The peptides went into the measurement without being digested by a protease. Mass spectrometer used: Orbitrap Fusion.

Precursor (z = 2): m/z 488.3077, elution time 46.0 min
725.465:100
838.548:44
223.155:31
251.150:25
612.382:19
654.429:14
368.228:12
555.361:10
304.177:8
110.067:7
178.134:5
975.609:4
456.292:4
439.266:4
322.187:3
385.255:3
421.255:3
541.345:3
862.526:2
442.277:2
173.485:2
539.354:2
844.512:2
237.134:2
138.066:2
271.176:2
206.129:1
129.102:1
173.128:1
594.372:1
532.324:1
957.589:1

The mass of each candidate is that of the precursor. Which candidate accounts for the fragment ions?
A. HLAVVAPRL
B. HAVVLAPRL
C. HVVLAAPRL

A, HLAVVAPRL. The counts of b and y ions that match are 10 for A, 4 for B and 5 for C.

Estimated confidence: confident
Labelled peaks: a(2) 223.155, b(2) 251.150, y(2)-NH3 271.176, b(3)-H2O 304.177, b(3) 322.187, y(3)-NH3 368.228, y(3) 385.255, b(4) 421.255, y(4)-NH3 439.266, y(4) 456.292, y(5) 555.361, y(6) 654.429, y(7) 725.465, y(8) 838.548, b(8) 844.512, p 975.609